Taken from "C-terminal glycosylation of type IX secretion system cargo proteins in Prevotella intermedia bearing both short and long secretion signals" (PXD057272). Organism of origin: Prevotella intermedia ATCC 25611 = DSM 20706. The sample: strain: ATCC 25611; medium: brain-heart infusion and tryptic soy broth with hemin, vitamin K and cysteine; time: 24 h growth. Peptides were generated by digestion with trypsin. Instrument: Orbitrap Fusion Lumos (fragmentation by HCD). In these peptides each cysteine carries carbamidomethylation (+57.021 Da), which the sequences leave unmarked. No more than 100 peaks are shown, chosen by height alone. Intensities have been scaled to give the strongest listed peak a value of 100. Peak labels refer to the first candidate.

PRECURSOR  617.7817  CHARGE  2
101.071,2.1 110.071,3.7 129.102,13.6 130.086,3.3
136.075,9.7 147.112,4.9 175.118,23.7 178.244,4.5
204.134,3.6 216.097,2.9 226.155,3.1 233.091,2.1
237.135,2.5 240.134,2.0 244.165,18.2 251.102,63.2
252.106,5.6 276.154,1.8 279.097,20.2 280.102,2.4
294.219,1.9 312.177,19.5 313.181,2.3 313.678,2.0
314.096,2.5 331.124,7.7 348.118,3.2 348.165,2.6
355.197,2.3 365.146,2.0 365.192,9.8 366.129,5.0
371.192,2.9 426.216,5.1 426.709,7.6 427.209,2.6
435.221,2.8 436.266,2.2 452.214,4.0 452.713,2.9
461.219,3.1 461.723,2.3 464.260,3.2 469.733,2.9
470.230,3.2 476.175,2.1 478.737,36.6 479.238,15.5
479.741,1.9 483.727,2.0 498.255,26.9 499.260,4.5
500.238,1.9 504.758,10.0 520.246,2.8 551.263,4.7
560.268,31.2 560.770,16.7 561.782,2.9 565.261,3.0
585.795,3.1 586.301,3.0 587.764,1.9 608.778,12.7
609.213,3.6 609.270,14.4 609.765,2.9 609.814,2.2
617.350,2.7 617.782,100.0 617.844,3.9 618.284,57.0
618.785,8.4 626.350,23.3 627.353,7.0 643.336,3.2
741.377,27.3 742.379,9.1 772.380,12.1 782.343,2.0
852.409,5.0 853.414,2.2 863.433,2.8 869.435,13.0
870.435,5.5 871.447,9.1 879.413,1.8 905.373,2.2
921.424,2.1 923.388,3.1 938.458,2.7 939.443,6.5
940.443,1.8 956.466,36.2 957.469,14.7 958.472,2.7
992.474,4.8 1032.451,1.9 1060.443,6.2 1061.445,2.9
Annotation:
ion	m/z
imm. Q	101.071
imm. H	110.071
imm. Y	136.075
y_1	175.118
internal-SQ	216.097
a_2	251.102
a_2 isotope	252.106
b_2	279.097
b_2 isotope	280.102
y_2	312.177
y_2 isotope	313.181
y_4^2+	313.678
internal-SQD	331.124
b_3-H2O	348.118
b_3	366.129
y_5^2+	371.192
y_6-H2O^2+	426.216
y_6-NH3^2+	426.709
y_6-NH3^2+ isotope	427.209
y_6^2+	435.221
y_7-H2O^2+	469.733
b_4-H2O	476.175
y_7^2+	478.737
y_7^2+ isotope	479.238
y_7^2+ 2nd isotope	479.741
y_3	498.255
y_3 isotope	499.260
y_8-H2O^2+	551.263
y_8^2+	560.268
y_8^2+ isotope	560.770
prec-H2O^2+	608.778
b_5	609.213
prec-NH3^2+	609.270
prec^2+	617.782
prec^2+ isotope	618.284
prec^2+ 2nd isotope	618.785
y_4	626.350
y_4 isotope	627.353
y_5	741.377
y_5 isotope	742.379
y_6-NH3	852.409
y_6-NH3 isotope	853.414
y_6	869.435
y_6 isotope	870.435
b_7-H2O	905.373
b_7	923.388
y_7-H2O	938.458
y_7-NH3	939.443
y_7-NH3 isotope	940.443
y_7	956.466
y_7 isotope	957.469
y_7 2nd isotope	958.472
a_8	1032.451
b_8	1060.443
b_8 isotope	1061.445
ID: DYSQDKWHR
Confidence: very strong, 99%
Modified residues: none
Theoretical neutral mass: 1233.5527 Da
Mass error: -3.1 ppm
Explained intensity: 80%
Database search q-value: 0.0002
Neutral mass: 1233.549 Da
Residues the ladder does not order: none
Probable co-eluting peptide: LNHVEGAAAEPK [z=2] - y_1 147.112, y_2 244.165, b_3 365.192, b_4 464.260, y_7 643.336, y_8 772.380, b_9 863.433, y_9 871.447, b_10 992.474